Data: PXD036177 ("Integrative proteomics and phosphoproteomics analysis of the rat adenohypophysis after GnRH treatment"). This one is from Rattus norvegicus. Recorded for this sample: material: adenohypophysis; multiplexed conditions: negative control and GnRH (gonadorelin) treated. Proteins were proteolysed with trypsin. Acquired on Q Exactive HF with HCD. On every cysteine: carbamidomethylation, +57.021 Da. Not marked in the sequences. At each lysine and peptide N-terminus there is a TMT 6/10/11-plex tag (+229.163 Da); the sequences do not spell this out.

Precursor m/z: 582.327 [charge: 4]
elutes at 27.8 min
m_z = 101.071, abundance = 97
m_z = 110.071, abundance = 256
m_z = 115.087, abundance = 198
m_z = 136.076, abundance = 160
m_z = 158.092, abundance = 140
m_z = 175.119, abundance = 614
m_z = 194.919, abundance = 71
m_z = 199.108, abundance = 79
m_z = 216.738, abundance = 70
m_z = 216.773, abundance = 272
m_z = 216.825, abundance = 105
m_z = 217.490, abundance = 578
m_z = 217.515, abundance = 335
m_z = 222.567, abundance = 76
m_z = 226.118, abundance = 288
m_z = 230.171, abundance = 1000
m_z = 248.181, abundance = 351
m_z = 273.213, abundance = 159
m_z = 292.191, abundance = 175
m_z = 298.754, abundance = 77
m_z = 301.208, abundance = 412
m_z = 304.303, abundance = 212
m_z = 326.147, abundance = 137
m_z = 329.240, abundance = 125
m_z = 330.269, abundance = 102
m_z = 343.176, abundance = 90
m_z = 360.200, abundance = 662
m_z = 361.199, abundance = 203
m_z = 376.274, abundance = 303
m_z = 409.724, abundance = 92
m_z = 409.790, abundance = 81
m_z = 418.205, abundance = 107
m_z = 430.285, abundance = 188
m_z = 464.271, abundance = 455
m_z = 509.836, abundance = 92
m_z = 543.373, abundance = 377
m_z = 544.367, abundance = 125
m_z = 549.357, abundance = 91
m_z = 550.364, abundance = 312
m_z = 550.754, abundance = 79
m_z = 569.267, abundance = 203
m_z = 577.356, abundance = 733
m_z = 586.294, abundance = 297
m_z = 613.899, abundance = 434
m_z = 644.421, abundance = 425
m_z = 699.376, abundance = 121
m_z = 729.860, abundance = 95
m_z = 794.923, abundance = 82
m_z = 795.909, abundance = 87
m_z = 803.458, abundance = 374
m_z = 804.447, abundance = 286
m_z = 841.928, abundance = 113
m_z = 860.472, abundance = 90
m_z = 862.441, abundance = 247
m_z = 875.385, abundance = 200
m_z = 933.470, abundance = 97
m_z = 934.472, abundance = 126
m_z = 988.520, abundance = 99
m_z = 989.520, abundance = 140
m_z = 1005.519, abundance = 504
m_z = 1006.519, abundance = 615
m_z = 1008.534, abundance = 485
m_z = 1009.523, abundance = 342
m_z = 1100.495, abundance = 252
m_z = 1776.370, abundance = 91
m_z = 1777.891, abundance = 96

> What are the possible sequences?
VTLTPQKPQAEQEENR 99%

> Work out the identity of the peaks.
175.119,y1+ +R
418.205,y3+ +EN
875.385,y7+
1100.495,y9+ +PQ
550.754,y9++
841.928,y12++ +PQK
329.240,b1+ +V
430.285,b2+ +T
543.373,b3+ +L
644.421,b4+ +T
613.899,b7++ +PQK
158.092,y1-NH3+
101.071,imm. Q
230.171,tag ion
Probably mixed in: AYIPEGQR/2 at m/z 581.83, with y3+ 360.200, b2+ 464.271, b3+ 577.356, y5+ 586.294, y6+ 699.376, b5+ 803.458, b6+ 860.472, y7+ 862.441